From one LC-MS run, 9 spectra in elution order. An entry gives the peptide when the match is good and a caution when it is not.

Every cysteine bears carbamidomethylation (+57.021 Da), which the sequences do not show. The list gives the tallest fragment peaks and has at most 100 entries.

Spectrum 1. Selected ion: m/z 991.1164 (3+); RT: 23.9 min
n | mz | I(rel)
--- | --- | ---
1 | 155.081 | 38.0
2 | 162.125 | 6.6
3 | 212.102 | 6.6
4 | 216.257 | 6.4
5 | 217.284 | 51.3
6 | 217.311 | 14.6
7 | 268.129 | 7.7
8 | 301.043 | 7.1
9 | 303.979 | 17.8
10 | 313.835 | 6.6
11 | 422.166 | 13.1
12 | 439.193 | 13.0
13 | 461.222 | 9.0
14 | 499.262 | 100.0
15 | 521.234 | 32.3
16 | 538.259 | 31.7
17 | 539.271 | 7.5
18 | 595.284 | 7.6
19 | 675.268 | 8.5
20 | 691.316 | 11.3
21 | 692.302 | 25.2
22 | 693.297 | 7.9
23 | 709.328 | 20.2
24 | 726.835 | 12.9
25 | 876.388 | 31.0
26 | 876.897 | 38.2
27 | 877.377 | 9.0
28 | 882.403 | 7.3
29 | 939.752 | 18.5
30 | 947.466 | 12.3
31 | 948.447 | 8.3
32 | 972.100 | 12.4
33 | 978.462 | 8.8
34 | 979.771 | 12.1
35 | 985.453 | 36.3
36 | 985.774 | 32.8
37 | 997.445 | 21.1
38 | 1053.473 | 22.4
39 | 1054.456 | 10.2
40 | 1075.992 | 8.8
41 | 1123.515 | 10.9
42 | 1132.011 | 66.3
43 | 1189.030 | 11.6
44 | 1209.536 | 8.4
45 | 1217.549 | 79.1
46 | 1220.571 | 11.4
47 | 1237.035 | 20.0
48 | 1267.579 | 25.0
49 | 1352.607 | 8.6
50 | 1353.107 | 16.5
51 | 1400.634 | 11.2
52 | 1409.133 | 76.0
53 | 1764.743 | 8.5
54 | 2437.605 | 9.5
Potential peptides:
  GPP[Oxidation]GNVGNP[Oxidation]GVNGAP[Oxidation]GEAGRDGNPGNDGPP[Oxidation]GR [35%]
Matched peaks: y5 499.26, y9 882.40, y11 1053.47, y14²⁺ 691.32, y15²⁺ 726.84, y18²⁺ 876.39, y21²⁺ 997.45, y24²⁺ 1132.01, y25²⁺ 1189.03, y26²⁺ 1217.55, y29²⁺ 1352.61, y30²⁺ 1409.13, y30³⁺ 939.75, b2 155.08, b3 268.13, b5 439.19, b6 538.26, b7 595.28, b8 709.33, b11 978.46, b14 1220.57, b27²⁺ 1237.04, y30-NH3²⁺ 1400.63, b5-NH3 422.17, b6-NH3 521.23, b8-NH3 692.30, prec-NH3³⁺ 985.45, NP internal 212.10, y18²⁺+i 876.90, y29²⁺+i 1353.11

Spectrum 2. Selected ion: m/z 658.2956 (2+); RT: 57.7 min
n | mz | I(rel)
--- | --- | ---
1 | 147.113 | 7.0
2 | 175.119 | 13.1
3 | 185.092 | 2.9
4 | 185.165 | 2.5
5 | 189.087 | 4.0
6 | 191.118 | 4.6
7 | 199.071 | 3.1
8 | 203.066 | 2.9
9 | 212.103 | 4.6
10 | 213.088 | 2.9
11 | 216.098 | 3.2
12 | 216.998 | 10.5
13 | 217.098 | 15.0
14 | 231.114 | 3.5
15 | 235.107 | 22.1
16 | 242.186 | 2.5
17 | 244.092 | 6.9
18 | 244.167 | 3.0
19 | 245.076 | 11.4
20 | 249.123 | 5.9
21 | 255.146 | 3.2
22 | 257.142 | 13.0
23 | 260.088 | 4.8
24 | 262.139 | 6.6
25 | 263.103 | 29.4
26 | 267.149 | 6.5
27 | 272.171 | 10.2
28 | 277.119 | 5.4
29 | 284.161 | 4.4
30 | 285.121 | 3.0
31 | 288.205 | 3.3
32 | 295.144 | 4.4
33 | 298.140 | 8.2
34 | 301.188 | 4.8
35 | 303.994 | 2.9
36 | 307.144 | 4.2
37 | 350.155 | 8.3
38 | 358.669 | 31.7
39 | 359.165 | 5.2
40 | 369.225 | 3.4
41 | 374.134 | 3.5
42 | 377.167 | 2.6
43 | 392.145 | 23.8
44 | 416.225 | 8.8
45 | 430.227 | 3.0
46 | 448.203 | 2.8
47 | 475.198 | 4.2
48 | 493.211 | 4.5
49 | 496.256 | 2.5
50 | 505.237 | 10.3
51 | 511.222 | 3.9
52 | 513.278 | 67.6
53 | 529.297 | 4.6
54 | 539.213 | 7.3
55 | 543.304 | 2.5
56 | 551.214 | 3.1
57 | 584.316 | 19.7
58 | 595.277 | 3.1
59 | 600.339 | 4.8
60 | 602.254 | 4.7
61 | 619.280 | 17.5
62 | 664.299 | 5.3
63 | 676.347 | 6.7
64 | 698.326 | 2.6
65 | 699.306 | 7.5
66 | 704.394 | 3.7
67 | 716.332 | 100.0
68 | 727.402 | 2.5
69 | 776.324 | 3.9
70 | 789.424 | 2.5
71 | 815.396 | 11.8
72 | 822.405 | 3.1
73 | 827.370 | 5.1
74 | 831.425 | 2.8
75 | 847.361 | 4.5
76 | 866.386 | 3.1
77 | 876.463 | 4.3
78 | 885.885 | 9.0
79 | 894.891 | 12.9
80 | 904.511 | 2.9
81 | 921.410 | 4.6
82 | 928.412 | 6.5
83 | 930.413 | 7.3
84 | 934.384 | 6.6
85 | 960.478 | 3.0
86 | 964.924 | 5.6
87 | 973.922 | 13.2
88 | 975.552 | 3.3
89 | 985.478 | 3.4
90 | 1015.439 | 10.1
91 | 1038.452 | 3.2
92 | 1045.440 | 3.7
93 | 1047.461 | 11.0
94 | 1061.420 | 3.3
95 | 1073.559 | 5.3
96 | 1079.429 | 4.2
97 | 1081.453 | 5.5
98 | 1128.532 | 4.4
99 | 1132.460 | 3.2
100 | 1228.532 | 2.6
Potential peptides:
  SDGAYNIFAN[Deamidated]DK [85%]
Matched peaks: y1 147.11, y2 262.14, y3 377.17, y4 448.20, y5 595.28, y7 822.41, y8 985.48, y11 1228.53, b2 203.07, b3 260.09, b9-H2O 921.41

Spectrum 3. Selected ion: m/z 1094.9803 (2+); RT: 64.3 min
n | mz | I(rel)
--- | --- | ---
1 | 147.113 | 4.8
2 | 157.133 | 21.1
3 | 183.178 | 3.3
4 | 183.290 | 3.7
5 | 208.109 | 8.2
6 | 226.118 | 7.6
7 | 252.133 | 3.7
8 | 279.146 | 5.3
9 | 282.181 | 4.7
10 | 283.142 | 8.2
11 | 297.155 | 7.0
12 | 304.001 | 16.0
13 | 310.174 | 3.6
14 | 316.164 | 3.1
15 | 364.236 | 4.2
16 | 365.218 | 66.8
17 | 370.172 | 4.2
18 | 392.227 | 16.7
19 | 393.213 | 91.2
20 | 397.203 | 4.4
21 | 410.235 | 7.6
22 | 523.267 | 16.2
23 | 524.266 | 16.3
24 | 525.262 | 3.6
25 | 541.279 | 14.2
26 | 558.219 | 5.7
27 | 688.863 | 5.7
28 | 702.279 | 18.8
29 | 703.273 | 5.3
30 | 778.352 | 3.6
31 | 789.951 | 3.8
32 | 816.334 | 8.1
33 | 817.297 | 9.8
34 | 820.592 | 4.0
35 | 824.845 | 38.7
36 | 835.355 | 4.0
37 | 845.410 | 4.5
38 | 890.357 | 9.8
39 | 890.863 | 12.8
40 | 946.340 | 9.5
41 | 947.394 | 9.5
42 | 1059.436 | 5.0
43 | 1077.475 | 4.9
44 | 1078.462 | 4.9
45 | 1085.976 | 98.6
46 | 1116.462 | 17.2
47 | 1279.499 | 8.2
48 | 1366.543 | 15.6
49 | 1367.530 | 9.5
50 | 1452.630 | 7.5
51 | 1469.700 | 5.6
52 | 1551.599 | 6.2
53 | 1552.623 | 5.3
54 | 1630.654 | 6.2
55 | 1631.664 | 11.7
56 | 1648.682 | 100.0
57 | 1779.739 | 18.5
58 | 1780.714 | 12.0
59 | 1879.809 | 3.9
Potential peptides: no confident match

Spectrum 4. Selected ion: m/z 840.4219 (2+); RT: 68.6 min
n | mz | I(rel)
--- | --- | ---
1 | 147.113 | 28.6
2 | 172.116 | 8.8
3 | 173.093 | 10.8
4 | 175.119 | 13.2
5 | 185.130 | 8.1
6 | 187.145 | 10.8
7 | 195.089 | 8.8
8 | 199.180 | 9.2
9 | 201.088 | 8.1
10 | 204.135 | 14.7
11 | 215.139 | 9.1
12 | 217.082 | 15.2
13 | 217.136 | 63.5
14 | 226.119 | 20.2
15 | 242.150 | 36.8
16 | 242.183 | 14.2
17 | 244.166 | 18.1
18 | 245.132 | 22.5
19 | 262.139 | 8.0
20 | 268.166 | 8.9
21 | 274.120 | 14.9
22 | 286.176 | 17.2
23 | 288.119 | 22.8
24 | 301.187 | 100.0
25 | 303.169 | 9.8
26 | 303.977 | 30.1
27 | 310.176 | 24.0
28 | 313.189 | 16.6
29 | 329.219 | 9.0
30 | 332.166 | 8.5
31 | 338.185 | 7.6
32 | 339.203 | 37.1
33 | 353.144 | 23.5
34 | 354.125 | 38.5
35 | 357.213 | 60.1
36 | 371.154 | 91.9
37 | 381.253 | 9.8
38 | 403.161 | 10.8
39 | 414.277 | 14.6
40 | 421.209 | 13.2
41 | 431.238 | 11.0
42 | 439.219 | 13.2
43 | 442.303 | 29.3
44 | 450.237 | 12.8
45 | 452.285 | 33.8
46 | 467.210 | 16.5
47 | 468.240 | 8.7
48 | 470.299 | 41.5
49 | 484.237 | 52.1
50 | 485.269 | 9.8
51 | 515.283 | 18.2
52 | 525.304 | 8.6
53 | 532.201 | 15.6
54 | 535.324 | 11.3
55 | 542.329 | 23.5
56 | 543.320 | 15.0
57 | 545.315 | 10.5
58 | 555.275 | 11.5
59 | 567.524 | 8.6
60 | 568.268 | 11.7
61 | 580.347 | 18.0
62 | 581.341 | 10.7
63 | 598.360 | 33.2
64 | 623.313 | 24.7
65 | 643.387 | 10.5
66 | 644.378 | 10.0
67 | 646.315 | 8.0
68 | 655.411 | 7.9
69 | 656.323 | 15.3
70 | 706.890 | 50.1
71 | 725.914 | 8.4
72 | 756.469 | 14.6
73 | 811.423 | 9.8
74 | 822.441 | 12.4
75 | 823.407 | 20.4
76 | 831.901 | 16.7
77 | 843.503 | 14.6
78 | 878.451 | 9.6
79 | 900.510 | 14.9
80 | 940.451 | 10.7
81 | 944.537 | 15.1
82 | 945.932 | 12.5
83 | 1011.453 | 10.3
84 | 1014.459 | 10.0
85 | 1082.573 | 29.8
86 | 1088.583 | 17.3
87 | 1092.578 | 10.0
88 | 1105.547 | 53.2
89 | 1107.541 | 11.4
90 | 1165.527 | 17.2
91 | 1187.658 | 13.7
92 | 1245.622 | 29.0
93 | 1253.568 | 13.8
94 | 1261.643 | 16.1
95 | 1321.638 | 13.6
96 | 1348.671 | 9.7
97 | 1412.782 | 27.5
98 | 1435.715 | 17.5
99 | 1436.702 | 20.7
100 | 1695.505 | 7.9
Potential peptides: unassigned

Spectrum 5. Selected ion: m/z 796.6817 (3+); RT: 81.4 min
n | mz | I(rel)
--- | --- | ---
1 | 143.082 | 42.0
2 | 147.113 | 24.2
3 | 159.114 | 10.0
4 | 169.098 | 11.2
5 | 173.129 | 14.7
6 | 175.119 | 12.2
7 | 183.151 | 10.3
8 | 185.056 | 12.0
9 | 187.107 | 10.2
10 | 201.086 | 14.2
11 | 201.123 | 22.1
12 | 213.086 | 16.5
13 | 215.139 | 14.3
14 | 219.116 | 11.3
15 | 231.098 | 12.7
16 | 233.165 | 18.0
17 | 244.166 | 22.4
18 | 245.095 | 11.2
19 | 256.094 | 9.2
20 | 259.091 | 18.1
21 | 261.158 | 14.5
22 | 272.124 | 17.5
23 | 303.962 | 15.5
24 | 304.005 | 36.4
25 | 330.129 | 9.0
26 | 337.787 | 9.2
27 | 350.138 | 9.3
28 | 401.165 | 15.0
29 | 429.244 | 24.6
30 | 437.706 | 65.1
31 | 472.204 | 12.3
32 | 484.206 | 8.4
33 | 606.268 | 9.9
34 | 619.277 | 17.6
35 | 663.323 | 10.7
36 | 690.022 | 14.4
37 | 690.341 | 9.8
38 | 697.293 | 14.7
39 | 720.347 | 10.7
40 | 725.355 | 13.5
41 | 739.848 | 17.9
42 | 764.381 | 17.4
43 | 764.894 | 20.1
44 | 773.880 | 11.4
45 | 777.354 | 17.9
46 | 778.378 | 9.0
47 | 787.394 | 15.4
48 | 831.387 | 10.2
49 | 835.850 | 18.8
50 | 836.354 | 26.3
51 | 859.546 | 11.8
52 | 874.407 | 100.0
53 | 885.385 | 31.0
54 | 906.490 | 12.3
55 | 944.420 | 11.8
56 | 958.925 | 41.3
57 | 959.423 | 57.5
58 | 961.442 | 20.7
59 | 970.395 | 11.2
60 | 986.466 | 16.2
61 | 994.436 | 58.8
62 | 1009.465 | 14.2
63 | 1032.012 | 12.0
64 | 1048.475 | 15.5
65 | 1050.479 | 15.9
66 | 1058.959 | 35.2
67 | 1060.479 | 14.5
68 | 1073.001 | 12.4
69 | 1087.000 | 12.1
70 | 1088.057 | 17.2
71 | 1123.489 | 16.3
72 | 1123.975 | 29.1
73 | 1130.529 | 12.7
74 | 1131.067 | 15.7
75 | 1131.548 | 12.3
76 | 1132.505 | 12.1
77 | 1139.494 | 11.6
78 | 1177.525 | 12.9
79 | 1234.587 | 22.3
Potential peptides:
  AAEEAFVNDIEESSPGTEWER, carrying a sodium ion in place of a proton (+21.982 Da) at an undetermined site [90%]
Matched peaks: y1 175.12, y6 777.35, y7 874.41, y7²⁺ 437.71, y8 961.44, y9 1048.48, y10 1177.53, y14²⁺ 835.85, y15²⁺ 885.39, y16²⁺ 958.93, y17²⁺ 994.44, y18²⁺ 1058.96, y19²⁺ 1123.49, b2 143.08, b3 272.12, b4 401.17, b5 472.20, b6 619.28, y8-NH3 944.42, AEE internal 330.13, y14²⁺+i 836.35, y16²⁺+i 959.42

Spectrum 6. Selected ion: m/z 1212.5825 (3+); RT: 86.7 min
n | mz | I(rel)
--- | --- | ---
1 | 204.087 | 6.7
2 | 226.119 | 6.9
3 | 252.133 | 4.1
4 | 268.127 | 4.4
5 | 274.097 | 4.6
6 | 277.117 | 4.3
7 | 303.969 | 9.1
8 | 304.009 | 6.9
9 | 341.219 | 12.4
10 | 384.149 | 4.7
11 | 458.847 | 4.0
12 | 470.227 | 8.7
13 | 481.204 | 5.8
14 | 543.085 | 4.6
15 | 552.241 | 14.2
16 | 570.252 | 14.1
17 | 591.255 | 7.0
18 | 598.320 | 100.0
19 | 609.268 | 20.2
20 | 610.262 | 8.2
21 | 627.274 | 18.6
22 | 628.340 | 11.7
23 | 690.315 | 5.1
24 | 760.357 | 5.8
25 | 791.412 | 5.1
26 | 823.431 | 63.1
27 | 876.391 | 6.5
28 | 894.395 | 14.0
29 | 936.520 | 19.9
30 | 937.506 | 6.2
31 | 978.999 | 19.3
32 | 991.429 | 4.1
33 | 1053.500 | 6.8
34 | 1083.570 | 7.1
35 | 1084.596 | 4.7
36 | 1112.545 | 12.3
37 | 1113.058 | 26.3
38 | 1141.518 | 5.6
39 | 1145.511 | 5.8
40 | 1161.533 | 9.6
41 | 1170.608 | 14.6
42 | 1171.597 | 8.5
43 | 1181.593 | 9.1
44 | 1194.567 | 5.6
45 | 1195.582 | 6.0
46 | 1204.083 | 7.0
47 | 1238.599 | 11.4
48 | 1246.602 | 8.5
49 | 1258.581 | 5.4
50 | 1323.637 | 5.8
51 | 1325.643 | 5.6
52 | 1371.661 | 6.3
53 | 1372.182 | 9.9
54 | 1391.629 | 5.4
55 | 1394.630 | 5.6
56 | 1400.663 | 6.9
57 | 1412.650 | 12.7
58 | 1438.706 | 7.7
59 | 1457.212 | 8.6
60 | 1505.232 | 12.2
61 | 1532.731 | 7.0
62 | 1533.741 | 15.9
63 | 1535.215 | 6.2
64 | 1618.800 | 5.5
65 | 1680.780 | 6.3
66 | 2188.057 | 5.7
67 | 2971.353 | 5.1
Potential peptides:
  TGDAGPAGP[Oxidation]PGPP[Oxidation]GPPGPP[Oxidation]GPPSGGYDLSFLPQPPQEK [20%]
  TGDAGPAGPP[Oxidation]GPP[Oxidation]GPPGP[Oxidation]PGPPSGGYDLSFLPQPPQEK [20%]
Matched peaks (top candidate): y5 598.32, y7 823.43, y8 936.52, y9 1083.57, y10 1170.61, y14 1618.80, y18²⁺ 979.00, y21²⁺ 1112.55, y27²⁺ 1371.66, y30²⁺ 1505.23, y31²⁺ 1533.74, b7 570.25, b8 627.27, b11 894.40, b12 991.43, b14 1161.53, b15 1258.58, b17 1412.65, b5-H2O 384.15, b6-H2O 481.20, b7-H2O 552.24, b8-H2O 609.27, b11-H2O 876.39, b17-H2O 1394.63, PQ internal 226.12, PGP internal 252.13, GP[Oxidation]P internal 268.13

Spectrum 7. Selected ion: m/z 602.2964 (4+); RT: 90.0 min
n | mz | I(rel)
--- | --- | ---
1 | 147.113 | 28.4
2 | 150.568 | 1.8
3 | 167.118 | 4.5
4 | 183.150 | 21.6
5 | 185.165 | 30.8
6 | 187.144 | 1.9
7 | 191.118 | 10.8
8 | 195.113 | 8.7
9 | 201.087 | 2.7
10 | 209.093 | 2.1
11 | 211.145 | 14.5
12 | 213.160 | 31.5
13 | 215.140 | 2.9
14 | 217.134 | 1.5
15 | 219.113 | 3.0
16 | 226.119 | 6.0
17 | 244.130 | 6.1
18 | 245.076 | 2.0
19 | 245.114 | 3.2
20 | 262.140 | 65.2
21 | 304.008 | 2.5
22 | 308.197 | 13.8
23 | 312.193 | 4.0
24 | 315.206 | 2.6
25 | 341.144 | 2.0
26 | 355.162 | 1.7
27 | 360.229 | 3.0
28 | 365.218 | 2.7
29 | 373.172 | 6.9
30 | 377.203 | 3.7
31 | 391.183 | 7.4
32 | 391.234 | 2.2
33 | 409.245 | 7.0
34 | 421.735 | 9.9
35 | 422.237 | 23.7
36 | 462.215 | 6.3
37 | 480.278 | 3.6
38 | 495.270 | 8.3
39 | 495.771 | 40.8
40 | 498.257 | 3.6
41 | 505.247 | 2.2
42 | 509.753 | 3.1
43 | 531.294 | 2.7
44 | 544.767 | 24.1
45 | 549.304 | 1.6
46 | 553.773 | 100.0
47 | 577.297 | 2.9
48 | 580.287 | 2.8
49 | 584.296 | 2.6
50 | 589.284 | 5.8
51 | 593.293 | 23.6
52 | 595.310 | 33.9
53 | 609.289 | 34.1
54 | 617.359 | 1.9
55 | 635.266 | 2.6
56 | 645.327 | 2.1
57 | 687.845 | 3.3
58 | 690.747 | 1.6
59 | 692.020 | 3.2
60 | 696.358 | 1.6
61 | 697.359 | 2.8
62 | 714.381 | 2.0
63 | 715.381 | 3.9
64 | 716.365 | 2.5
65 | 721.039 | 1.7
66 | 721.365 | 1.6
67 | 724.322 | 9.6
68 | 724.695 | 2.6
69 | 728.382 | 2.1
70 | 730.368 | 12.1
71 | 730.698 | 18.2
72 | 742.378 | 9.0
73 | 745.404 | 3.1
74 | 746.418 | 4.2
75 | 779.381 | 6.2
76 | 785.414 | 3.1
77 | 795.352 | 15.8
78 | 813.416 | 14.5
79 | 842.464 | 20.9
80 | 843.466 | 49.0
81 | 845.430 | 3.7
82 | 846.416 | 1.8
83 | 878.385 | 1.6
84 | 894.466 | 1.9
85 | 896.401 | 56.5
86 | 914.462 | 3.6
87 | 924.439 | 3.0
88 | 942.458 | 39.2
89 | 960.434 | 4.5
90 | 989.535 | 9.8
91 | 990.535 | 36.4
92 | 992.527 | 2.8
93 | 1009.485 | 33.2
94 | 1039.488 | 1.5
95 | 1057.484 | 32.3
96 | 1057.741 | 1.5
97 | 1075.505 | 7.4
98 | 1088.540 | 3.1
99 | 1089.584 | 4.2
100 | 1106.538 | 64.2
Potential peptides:
  AATEALGEKSPENPPVSGYDIMK via the M+2 peak [20%]
  AATEALGEKSPEN[Deamidated]PPVSGYDIMK via the M+1 peak [20%]
Matched peaks (top candidate): y1 147.11, y3 391.23, y9 1009.49, y9²⁺ 505.25, y10 1106.54, y10²⁺ 553.77, y17²⁺ 924.44, b3 244.13, b4 373.17, y7-H2O 795.35, y10-H2O 1088.54, y10-H2O²⁺ 544.77, b3-H2O 226.12, b4-H2O 355.16, PEN internal 341.14

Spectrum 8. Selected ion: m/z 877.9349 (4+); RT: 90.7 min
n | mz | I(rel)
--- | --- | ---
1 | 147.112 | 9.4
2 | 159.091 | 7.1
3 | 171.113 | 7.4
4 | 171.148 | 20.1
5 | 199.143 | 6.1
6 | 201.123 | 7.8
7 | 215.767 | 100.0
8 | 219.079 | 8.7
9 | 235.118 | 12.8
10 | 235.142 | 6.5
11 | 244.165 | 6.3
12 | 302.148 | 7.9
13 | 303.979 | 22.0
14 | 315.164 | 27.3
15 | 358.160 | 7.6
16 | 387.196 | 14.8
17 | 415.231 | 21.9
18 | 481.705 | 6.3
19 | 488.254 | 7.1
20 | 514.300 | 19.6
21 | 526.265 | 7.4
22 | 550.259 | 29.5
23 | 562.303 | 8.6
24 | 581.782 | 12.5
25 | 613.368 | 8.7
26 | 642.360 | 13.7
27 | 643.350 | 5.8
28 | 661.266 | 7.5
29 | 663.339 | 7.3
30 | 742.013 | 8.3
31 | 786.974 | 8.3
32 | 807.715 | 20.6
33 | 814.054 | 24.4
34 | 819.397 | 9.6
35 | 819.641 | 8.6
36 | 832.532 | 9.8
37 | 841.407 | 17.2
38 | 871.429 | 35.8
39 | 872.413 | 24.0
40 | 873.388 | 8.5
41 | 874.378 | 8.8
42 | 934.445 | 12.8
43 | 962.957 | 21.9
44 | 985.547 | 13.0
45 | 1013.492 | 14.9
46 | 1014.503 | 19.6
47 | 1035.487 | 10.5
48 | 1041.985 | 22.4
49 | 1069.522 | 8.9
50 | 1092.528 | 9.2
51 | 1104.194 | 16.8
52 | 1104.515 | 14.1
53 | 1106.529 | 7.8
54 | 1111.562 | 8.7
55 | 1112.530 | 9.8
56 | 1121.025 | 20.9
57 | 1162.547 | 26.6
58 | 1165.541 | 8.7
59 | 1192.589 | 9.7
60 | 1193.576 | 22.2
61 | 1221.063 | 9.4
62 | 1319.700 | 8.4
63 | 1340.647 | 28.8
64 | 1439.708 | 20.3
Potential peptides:
  VVPGFIVQGGDPTGTGTGGESIYGVPFKDEFHSR via the M+1 peak [85%]
Matched peaks: y9 1162.55, y9²⁺ 581.78, y14²⁺ 841.41, y16²⁺ 934.45, y17²⁺ 962.96, y18²⁺ 1013.49, y19²⁺ 1041.99, y20²⁺ 1092.53, y21²⁺ 1121.03, b2 199.14, b6 613.37, a2 171.15, PGF internal 302.15, PGFI internal 415.23, PGFIV internal 514.30, PGFIVQ internal 642.36

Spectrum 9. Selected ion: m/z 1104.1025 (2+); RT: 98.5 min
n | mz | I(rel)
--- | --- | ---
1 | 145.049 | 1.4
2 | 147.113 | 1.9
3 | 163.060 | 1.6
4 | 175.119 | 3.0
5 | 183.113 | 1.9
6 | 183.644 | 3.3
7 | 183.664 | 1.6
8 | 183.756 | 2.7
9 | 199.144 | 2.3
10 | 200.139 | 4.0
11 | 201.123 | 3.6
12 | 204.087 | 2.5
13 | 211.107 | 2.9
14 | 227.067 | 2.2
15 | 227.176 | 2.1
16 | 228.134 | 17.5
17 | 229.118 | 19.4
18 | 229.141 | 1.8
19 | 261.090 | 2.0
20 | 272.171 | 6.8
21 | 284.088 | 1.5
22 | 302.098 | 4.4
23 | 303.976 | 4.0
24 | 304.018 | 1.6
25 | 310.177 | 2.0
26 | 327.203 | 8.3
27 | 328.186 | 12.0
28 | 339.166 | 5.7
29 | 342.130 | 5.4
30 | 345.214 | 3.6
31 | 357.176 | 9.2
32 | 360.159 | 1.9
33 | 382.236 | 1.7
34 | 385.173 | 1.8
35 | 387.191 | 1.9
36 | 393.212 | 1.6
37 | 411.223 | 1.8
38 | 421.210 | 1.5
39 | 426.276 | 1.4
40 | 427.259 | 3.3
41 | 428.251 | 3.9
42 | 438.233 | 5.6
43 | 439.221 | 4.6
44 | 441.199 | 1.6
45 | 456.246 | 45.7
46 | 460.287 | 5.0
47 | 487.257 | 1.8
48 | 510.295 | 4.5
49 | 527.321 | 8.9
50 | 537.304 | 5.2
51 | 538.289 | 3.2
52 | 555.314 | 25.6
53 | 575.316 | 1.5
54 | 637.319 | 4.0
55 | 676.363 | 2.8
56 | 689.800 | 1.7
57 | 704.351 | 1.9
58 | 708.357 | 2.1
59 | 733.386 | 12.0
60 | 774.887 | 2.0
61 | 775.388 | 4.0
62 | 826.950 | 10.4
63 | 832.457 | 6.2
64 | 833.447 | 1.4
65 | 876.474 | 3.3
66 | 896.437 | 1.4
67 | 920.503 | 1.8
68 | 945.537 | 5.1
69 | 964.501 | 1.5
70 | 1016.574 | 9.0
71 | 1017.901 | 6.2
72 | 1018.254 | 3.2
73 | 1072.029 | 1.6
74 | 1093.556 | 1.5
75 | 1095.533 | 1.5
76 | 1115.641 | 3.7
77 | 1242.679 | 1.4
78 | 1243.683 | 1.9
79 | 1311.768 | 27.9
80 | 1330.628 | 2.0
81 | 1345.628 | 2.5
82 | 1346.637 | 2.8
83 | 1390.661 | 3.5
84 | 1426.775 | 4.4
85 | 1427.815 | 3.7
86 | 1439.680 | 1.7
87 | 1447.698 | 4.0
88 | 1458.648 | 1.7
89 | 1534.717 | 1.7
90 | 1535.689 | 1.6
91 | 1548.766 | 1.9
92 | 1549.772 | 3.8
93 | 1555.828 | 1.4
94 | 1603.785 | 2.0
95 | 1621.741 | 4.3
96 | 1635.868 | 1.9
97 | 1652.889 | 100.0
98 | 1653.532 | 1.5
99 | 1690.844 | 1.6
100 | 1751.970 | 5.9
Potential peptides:
  VEVQVPEDPVVALVGTDATLR [99%]
Matched peaks: y1 175.12, y4 460.29, y5 575.32, y6 676.36, y7 733.39, y8 832.46, y9 945.54, y10 1016.57, y11 1115.64, y13 1311.77, y15 1555.83, y16 1652.89, y16²⁺ 826.95, y17 1751.97, y17²⁺ 876.47, b2 229.12, b3 328.19, b4 456.25, b5 555.31, b8 896.44, y16-NH3 1635.87, b2-H2O 211.11, b3-H2O 310.18, b4-H2O 438.23, b4-NH3 439.22, b5-H2O 537.30, b5-NH3 538.29, a2 201.12, a4 428.25, a5 527.32, VV internal 199.14, VQ-CO internal 200.14, VQ internal 228.13, VQV internal 327.20, EVQ-H2O internal 339.17, PED internal 342.13, EVQ internal 357.18, DPVV internal 411.22, VPED internal 441.20, PEDPVV internal 637.32

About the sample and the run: In terms of species, the sample is from Bos taurus. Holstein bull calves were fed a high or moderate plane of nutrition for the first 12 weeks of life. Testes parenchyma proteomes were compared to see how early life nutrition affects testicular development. Conditions of this sample: material: testes parenchyma. The protein sample was treated with trypsin for digestion. Recorded with HCD fragmentation (instrument: Q Exactive).